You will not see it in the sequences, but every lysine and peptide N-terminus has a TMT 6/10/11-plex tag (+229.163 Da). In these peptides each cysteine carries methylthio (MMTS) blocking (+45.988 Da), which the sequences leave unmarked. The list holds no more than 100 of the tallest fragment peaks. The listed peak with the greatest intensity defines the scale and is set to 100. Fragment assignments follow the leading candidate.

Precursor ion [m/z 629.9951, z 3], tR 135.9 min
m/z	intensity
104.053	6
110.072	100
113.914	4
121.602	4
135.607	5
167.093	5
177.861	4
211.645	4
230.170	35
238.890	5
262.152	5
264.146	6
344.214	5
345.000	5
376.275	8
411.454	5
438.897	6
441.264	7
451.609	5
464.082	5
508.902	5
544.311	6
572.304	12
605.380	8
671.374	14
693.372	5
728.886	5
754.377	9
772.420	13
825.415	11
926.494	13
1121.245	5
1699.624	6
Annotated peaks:
m/z 104.053: Imm-M
m/z 110.072: Imm-H
m/z 230.170: tag ion
m/z 376.275: y1
m/z 441.264: b2
m/z 544.311: a3
m/z 572.304: b3
m/z 605.380: y3
m/z 671.374: b4
m/z 754.377: y4
m/z 772.420: b5
m/z 825.415: y5
m/z 926.494: b7
Best match: PNMVTPGHACTQK
Match confidence: very high, 99%
Lower-ranked matches: none
Mods: only the fixed ones
Chemical formula: C74[13C]8H136N20[15N]2O22S3
Monoisotopic mass: 1886.9571 Da
Bond coverage: 9 of 12
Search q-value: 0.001
Protein's organism: Oryctolagus cuniculus
Observed mass: 1886.963 Da
Residues the ladder does not order: P1-N2, P6-G7, T11-Q12

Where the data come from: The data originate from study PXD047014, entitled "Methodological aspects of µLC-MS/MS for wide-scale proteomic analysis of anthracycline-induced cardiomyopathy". The material is from Oryctolagus cuniculus. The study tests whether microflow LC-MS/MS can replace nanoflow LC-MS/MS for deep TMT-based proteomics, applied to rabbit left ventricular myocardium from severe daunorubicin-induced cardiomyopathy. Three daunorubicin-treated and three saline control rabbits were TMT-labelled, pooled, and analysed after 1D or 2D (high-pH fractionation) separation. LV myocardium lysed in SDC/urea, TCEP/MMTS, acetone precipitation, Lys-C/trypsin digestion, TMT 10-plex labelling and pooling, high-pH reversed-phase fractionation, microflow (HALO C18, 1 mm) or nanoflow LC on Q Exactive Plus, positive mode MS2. Sample details: strain: New Zealand White; material: left ventricular myocardium; tmt channels: daunorubicin-treated and saline control, 3 animals each. The digest was prepared with trypsin. Which fragmentation method? HCD.